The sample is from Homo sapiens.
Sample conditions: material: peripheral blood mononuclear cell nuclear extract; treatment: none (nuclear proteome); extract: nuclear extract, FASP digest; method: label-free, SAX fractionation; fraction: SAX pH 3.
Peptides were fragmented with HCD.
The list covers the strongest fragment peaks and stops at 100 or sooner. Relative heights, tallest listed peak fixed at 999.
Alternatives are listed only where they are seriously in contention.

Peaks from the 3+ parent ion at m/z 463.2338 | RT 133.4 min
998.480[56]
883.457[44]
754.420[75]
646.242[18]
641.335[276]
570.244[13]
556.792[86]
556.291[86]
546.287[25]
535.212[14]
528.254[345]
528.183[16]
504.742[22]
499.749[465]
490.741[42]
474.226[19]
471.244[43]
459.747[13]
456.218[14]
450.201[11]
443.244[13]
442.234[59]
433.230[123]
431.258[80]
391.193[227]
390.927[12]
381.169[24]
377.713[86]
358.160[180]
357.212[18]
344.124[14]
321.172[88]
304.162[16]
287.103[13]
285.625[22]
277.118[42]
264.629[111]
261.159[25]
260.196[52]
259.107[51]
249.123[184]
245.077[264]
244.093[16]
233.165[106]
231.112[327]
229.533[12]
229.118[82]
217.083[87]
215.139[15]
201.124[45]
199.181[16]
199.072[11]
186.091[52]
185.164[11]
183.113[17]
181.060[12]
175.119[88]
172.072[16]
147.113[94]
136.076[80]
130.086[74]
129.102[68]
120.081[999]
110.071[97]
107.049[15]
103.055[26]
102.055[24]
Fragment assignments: 175.119: y1; 304.162: y2; 391.193: y3; 528.254: y4; 264.629: y4(2+); 641.335: y5; 321.172: y5(2+); 754.420: y6; 377.713: y6(2+); 883.457: y7; 442.234: y7(2+); 998.480: y8; 499.749: y8(2+); 556.291: y9(2+); 277.118: b2; 433.230: y7-H2O(2+); 490.741: y8-H2O(2+); 259.107: b2-H2O; 102.055: a1; 249.123: a2; 199.072: internal SE-H2O; 201.124: internal ID-CO; 217.083: internal SE; 229.118: internal ID; 233.165: internal FI-CO; 245.077: internal DE; 261.159: internal FI; 358.160: internal IDE; 471.244: internal IDEL; 110.071: immonium H; 120.081: immonium F; 556.792: y9(2+)+i
Candidate: EFIDELLHSER, probability 99%
PTMs: none; Error: +1.2 ppm; Bond coverage: 9 of 10; Order taken from the database: E1-F2